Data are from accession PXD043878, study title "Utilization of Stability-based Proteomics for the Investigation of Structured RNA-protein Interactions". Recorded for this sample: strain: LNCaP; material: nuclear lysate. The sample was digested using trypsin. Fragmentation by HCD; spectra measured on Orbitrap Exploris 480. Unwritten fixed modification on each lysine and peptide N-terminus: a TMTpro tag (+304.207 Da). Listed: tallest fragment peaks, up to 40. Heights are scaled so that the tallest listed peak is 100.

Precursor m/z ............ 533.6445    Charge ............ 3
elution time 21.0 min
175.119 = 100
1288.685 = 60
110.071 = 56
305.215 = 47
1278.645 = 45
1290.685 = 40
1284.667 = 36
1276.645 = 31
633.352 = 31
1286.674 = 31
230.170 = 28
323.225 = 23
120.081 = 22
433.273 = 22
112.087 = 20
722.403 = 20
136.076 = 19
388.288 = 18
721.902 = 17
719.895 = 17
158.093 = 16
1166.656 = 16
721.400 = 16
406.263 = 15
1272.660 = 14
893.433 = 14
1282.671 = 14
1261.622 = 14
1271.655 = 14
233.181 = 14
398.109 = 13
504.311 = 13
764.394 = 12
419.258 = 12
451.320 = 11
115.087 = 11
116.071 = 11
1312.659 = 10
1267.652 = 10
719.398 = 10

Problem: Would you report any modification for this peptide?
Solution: No, nothing to report.

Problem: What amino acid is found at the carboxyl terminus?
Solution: R, arginine.

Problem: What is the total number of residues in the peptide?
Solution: Number of residues: 8.

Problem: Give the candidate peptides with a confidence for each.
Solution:
1. QAEMEVKR (firm, 99%)

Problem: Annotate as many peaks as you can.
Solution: 175.119 y1+ | 1166.656 y7+ | 433.273 b1+ | 504.311 b2+ | 633.352 b3+ | 764.394 b4+ | 893.433 b5+ | 158.093 y1-NH3+ | 112.087 Imm-R-NH3 | 305.215 cleaved tag

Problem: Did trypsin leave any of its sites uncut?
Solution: 1 (after K7).